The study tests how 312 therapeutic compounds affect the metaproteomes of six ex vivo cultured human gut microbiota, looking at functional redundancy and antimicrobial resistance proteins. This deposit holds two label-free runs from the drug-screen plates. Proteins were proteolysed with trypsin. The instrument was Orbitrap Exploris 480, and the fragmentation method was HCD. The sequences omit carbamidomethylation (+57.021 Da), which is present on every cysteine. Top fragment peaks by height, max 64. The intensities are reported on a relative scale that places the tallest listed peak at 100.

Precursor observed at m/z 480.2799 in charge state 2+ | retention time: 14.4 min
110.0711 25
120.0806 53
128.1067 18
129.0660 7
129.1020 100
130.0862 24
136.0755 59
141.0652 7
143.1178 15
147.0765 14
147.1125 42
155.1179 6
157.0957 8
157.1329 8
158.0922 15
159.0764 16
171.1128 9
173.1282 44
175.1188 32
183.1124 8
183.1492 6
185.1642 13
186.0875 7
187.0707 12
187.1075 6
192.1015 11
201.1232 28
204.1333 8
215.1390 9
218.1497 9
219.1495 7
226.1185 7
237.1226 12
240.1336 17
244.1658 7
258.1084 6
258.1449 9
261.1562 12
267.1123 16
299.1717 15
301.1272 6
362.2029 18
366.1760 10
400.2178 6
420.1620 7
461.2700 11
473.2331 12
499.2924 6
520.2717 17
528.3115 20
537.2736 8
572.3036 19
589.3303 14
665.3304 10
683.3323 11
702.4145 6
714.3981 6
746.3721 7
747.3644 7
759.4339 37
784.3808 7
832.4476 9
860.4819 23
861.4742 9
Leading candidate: VTGIQVTNK
Assignment confidence: confident, 99%
Modified residues: none | Formula: C41H74N12O14 | Calculated mass: 958.5447 Da | Error: +0.5 ppm | Bond coverage: 8 of 8 | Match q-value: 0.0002
Identified fragments:
110.0711 25 unassigned
120.0806 53 unassigned
128.1067 18 unassigned
129.0660 7 unassigned
129.1020 100 y1-H2O
130.0862 24 y1-NH3
136.0755 59 unassigned
141.0652 7 unassigned
143.1178 15 unassigned
147.0765 14 unassigned
147.1125 42 y1
155.1179 6 unassigned
157.0957 8 unassigned
157.1329 8 unassigned
158.0922 15 unassigned
159.0764 16 unassigned
171.1128 9 unassigned
173.1282 44 a2
175.1188 32 unassigned
183.1124 8 b2-H2O
183.1492 6 unassigned
185.1642 13 unassigned
186.0875 7 unassigned
187.0707 12 unassigned
187.1075 6 unassigned
192.1015 11 unassigned
201.1232 28 b2
204.1333 8 unassigned
215.1390 9 unassigned
218.1497 9 unassigned
219.1495 7 unassigned
226.1185 7 unassigned
237.1226 12 unassigned
240.1336 17 b3-H2O
244.1658 7 unassigned
258.1084 6 unassigned
258.1449 9 b3
261.1562 12 y2
267.1123 16 unassigned
299.1717 15 int GIQ
301.1272 6 unassigned
362.2029 18 y3
366.1760 10 unassigned
400.2178 6 int TGIQ
420.1620 7 unassigned
461.2700 11 y4
473.2331 12 unassigned
499.2924 6 b5
520.2717 17 unassigned
528.3115 20 unassigned
537.2736 8 unassigned
572.3036 19 y5-NH3
589.3303 14 y5
665.3304 10 unassigned
683.3323 11 unassigned
702.4145 6 y6
714.3981 6 unassigned
746.3721 7 unassigned
747.3644 7 unassigned
759.4339 37 y7
784.3808 7 unassigned
832.4476 9 unassigned
860.4819 23 y8
861.4742 9 unassigned